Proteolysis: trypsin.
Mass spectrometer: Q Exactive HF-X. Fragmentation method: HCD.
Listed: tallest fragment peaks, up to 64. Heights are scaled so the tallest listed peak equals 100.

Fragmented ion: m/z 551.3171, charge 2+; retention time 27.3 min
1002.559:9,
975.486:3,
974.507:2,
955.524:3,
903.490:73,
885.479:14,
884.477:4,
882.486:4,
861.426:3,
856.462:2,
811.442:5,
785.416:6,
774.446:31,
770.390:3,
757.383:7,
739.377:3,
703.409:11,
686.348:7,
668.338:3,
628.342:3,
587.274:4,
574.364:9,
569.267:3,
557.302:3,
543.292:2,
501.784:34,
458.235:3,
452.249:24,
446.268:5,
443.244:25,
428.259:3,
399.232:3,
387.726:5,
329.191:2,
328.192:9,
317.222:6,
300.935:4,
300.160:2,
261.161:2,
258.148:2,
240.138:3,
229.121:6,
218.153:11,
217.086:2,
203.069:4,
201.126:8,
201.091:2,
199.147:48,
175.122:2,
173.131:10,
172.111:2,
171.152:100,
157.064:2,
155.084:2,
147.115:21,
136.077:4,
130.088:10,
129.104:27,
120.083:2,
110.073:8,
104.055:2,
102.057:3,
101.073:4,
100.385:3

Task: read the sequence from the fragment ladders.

For precursor m/z 551.3171 and charge 2+: neutral mass 1100.620 Da.

From the C-terminus, the y series, with water plus one proton (19.018) as its origin:
y1 147.115: +128.097 = K
y2 218.153: +71.038 = A
y3 317.222: +99.069 = V
y4 446.268: +129.046 = E
y5 574.364: +128.096 = K
y6 703.409: +129.045 = E
y7 774.446: +71.037 = A
y8 903.490: +129.044 = E
y9 1002.559: +99.069 = V
Between the last y ion and the whole peptide (MH+): 99.07 = V

Start at 1.007 (a proton) and follow the b series from the N-terminus:
b2 199.147: +198.140 = a mass that would fit V + V
b3 328.192: +129.045 = E
b4 399.232: +71.040 = A
b ion 785.416: +386.184 = an unassigned stretch
b ion 884.477: +99.061 = V
b ion 955.524: +71.047 = A
Spacing between the final b ion and MH+ minus water: 128.09 = K

Matched peptide: VVEAEKEVAK. Calculated mass: 1100.608 Da.

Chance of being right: 99%
Explained peaks:
a2 171.152
y8 903.490
b2 199.147
y9++ 501.784
y7 774.446
y1-H2O 129.104
y8-H2O++ 443.244
y8++ 452.249
y1 147.115
y8-H2O 885.479
y2 218.153
y6 703.409
y1-NH3 130.088
y9 1002.559
y5 574.364
b3 328.192
y2-NH3 201.126
y3 317.222
b7 785.416
int(VE) 229.121
y4 446.268
y7++ 387.726
b8 884.477
y4-H2O 428.259
int(EAEK) 458.235
b9 955.524
b4 399.232
int(EK-H2O) 240.138
imm(E) 102.057
int(VEA) 300.160
int(EA) 201.091
int(EK) 258.148